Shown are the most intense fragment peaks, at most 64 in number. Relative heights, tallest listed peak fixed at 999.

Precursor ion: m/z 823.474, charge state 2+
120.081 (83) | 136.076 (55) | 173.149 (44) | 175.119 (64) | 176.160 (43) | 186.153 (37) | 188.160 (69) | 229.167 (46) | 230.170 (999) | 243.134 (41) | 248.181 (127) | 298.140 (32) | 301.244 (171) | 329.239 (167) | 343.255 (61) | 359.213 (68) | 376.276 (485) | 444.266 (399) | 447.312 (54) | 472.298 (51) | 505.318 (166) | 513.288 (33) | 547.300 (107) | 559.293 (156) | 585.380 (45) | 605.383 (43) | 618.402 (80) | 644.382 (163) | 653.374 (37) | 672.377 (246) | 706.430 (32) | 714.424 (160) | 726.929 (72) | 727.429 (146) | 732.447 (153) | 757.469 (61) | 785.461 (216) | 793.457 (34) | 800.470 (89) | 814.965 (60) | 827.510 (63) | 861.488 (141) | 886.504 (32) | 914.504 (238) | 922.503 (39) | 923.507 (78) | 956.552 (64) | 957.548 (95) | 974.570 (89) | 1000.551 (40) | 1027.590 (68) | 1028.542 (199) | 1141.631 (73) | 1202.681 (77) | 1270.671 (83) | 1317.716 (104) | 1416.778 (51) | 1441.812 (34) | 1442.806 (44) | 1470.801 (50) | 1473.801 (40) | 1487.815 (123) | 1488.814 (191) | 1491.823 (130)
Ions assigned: y1 376.28, y2 505.32, y3 618.40, y4 732.45, y5 861.49, y6 974.57, y8 1202.68, y9 1317.72, b1 329.24, b2 444.27, b3 559.29, b4 672.38, b5 785.46, b6 914.50, b7 1028.54, b8 1141.63, b9 1270.67, y6-17 957.55, a1 301.24, a4 644.38, a5 757.47, a6 886.50, a7 1000.55, precursor-17(2+) 814.97, int(LE) 243.13, cleaved tag 230.17
Matches: {"[+229.1629]-VDS[+27.9949]LLENLEK[+229.1629]": "strong"}
Chemical formula: C67[13C]8H126N14[15N]2O24; Backbone bonds with an ion: 9 of 9; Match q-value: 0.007; Observed mass: 1644.933 Da

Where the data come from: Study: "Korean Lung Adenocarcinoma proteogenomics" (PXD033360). The biological source of the sample is Homo sapiens. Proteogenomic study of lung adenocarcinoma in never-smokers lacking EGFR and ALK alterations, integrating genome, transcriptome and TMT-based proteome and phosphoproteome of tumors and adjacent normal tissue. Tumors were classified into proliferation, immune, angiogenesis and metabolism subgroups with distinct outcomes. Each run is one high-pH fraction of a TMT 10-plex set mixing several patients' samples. Sample details: material: lung tissue; clinical group: never-smoker lung adenocarcinoma without EGFR or ALK alteration; extract: tryptic peptides, high-pH reversed-phase fraction, global proteome; fraction: 22. The digesting enzyme was trypsin. The peptide ions were fragmented by HCD; the mass spectrometer was Q Exactive.